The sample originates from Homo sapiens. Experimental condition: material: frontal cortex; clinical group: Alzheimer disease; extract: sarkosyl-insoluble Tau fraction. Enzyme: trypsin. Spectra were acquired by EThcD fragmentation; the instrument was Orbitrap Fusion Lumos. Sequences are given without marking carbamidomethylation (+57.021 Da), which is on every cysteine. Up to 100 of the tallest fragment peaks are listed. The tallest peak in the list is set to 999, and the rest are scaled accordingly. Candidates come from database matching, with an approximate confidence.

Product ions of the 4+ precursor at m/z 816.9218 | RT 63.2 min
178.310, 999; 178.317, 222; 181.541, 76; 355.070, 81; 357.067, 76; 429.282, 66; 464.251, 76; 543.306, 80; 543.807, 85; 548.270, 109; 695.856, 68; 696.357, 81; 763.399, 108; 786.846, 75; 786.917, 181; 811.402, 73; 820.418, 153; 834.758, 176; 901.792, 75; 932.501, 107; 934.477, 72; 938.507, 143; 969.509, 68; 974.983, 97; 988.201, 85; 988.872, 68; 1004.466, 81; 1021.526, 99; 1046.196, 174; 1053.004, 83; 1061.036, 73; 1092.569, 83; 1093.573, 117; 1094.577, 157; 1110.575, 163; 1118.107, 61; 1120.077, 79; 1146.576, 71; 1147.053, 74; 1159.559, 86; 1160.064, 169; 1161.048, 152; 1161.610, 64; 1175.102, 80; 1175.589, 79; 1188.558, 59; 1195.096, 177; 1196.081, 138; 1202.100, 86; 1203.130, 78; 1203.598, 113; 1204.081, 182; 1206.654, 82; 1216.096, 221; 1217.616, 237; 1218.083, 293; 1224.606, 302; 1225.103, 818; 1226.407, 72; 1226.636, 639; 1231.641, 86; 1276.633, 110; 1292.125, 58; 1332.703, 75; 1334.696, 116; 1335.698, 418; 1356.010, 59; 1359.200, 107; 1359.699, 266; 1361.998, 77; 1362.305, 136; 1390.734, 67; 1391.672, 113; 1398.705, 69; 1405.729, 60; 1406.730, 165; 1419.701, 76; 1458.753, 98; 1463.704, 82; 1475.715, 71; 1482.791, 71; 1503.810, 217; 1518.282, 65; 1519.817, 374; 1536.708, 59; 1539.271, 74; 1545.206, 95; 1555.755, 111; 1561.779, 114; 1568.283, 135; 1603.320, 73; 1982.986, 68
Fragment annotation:
- 464.251: y4
- 763.399: y7
- 820.418: y8
- 1046.196: y30+++
- 834.758: b24+++
- 934.477: b27+++
- 429.282: c4
- 543.306: c10++
- 938.507: c17++
- 1110.575: c21++
- 1175.102: c22++
- 1231.641: c23++
- 1359.200: c26++
- 1568.283: c30++
- 548.270: y5-NH3
- 1203.598: y12-NH3
- 1391.672: z14+H
- 543.807: c10++ isotope
- 1359.699: c26++ isotope
Best hit: KVPSRVTNGELLAQYMADAASELGPTTPYGK [probable, 90%]
PTMs: none | Molecular formula: C143H230N38O47S | Calculated mass: 3263.6496 Da | Backbone bonds with an ion: 11 of 30 | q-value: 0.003 | Protein match: Endophilin-B2 (SH3GLB2, Q9NR46) | Taxon: Homo sapiens | Precursor neutral mass: 3263.658 Da | Order not fixed by the main ion series: V2-S4, R5-E10, L11-A17, D18-S21, P25-T26, P28-G30